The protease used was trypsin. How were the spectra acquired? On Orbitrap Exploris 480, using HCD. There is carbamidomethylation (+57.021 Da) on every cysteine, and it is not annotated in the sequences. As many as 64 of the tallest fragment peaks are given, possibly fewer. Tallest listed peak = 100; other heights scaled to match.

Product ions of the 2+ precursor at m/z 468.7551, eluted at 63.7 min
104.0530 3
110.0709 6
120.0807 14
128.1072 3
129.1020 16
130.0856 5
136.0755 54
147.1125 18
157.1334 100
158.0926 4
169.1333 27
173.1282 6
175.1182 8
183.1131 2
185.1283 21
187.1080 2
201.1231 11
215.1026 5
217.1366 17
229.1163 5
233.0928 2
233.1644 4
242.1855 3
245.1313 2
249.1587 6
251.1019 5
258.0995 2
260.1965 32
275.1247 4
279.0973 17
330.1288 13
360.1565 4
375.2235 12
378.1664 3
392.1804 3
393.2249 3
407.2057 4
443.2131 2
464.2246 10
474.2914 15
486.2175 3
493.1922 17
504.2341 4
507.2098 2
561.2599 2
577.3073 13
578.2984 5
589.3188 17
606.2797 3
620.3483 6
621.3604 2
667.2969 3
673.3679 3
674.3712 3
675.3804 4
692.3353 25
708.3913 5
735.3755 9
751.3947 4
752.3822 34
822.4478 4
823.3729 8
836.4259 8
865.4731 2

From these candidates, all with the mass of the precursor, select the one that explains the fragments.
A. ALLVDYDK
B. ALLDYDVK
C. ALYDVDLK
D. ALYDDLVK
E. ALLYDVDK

Answer: C (ALYDVDLK). b and y ion matches: 5 for A, 4 for B, 8 for C, 6 for D and 5 for E.

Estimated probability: 0.99
Annotation: {"157.1334": "a2+", "136.0755": "imm. Y", "752.3822": "y6+", "260.1965": "y2+", "185.1283": "b2+", "147.1125": "y1+", "493.1922": "internal YDVD", "589.3188": "y5+", "279.0973": "internal YD", "129.1020": "y1-H2O+", "474.2914": "y4+", "330.1288": "internal DVD", "375.2235": "y3+", "201.1231": "internal DL-CO", "130.0856": "y1-NH3+", "251.1019": "internal YD-CO", "215.1026": "internal DV", "229.1163": "internal DL", "378.1664": "internal YDV", "242.1855": "y2-H2O+", "392.1804": "internal LYD", "865.4731": "y7+", "187.1080": "internal DV-CO", "443.2131": "internal DVDL"}